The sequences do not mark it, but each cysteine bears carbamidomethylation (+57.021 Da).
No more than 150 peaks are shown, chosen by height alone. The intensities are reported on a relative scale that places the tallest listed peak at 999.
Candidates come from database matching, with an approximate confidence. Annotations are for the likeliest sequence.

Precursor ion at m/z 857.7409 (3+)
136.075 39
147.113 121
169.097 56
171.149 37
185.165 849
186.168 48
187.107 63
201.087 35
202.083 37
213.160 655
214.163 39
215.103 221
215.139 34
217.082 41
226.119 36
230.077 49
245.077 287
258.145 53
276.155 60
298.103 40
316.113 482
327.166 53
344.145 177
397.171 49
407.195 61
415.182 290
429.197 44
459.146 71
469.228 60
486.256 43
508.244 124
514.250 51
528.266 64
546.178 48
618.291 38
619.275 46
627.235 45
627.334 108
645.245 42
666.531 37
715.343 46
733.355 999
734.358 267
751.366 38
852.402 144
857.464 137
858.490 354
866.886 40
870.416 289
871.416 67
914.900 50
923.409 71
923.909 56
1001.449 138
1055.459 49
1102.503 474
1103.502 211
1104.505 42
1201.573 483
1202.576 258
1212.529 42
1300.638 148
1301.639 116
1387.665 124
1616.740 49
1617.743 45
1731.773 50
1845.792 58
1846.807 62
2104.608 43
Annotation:
y6 733.355
a2 185.165
b2 213.160
y10 1201.573
int(DEA) 316.113
y9 1102.503
int(VDEA) 415.182
y7 870.416
int(DE) 245.077
y6 iso1 734.358
y10 iso1 1202.576
int(VD) 215.103
y9 iso1 1103.502
int(VDE) 344.145
y11 1300.638
y7-H2O 852.402
y8 1001.449
y4 508.244
y12 1387.665
y1 147.113
y11 iso1 1301.639
b6 627.334
y16++ 923.409
int(NDDN) 459.146
y7 iso1 871.416
int(SV) 187.107
y3 407.195
y2 276.155
int(SV-H2O) 169.097
y16++ iso1 923.909
y2-H2O 258.145
int(PQT) 327.166
y16-NH3++ 914.900
y15 1731.773
y14 1616.740
int(ND) 230.077
a2 iso1 186.168
y5-NH3 619.275
y6-H2O 715.343
y14 iso1 1617.743
y9 iso2 1104.505
int(DE-CO) 217.082
int(DEA-H2O) 298.103
b2 iso1 214.163
y13++ 751.366
y5-H2O 618.291
int(NS) 202.083
int(PQ) 226.119
int(EA) 201.087
Candidate peptides:
#1 LVVDEAVNDDNSVVTMHPQTMEK: near certain, 99%
Formula: C107H175N29O40S2
Calculated mass: 2570.1993 Da
Backbone bonds with an ion: 17 of 22
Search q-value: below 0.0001
From protein: Cell division cycle protein 48 isogeny (KK1_026297, A0A151SAM1)
Location: 31-53
Species: Cajanus cajan

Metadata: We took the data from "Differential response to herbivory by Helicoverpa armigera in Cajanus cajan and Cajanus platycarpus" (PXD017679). Source organism: Cajanus cajan. Conditions of this sample: material: leaf. The protein sample was treated with trypsin for digestion. The data come from Q Exactive HF.